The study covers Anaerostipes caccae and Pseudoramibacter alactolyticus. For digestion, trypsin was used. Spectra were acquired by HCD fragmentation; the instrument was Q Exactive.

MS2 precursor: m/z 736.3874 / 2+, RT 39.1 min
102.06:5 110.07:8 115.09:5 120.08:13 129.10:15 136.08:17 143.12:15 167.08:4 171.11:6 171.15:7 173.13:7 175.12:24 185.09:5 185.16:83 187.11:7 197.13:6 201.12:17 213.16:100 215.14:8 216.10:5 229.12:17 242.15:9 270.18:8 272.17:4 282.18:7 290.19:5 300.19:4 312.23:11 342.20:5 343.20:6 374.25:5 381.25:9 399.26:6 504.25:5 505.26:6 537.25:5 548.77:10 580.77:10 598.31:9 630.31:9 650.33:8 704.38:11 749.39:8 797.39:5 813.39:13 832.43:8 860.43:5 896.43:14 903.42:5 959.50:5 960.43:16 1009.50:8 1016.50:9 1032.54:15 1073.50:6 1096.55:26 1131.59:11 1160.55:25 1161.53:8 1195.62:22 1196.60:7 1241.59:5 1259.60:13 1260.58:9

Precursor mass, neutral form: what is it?
The value is 1470.760 Da, the product of (m/z − 1.00728) and 2.

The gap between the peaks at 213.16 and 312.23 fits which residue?
The separation is 99.07, consistent with valine (V) at residue mass 99.07.

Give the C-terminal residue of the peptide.
R (arginine).

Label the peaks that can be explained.
y1 175.12, y3 374.25, y5 650.33, y6 813.39, y7 960.43, y8 1073.50, y8²⁺ 537.25, y9 1160.55, y9²⁺ 580.77, y10 1259.60, y10²⁺ 630.31, b2 213.16, b3 312.23, b4 399.26, y4-NH3 504.25, y6-CH4SO 749.39, y7-CH4SO 896.43, y9-CH4SO 1096.55, y9-CH4SO²⁺ 548.77, y10-H2O 1241.59, y10-CH4SO²⁺ 598.31, b4-H2O 381.25, a2 185.16, prec-CH4SO²⁺ 704.38, SL-CO internal 173.13, VS internal 187.11, SL internal 201.12, imm. E 102.06, imm. Y 136.08

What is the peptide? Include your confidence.
IVVSLM[Oxidation]YEM[Oxidation]AKR, probability 0.99

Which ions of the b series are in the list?
b2, b3 and b4.